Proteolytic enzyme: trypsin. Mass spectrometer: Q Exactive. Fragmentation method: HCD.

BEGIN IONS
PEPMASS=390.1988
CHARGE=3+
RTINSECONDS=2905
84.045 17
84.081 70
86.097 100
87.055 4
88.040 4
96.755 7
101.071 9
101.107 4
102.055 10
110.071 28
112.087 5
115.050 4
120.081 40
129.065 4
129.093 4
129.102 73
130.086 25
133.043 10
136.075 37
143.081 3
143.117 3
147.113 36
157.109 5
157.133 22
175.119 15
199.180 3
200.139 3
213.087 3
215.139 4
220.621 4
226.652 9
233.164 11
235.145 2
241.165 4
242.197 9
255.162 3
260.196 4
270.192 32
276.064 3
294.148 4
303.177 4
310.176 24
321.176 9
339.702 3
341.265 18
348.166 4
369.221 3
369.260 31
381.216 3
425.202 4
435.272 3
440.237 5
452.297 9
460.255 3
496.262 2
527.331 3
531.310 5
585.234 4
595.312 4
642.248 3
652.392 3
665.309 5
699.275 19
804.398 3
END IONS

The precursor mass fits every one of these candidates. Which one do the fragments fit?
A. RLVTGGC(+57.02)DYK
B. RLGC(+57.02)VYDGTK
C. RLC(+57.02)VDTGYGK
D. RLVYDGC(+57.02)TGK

Candidate A, RLVTGGC(+57.02)DYK.

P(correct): 0.99
Annotation:
147.113 → y1
310.176 → y2
425.202 → y3
585.234 → y4
642.248 → y5
699.275 → y6
270.192 → b2
369.260 → b3
527.331 → b5
129.102 → y1-H2O
130.086 → y1-NH3
452.297 → b4-H2O
226.652 → b4-H2O++
255.162 → b5-H2O++
242.197 → a2
341.265 → a3
87.055 → internal GG-CO
115.050 → internal GG
276.064 → internal C(+57.02)D
84.081 → Imm-K-NH3
86.097 → Imm-L/I
88.040 → Imm-D
101.107 → Imm-K
112.087 → Imm-R-NH3
133.043 → Imm-C(cam)
136.075 → Imm-Y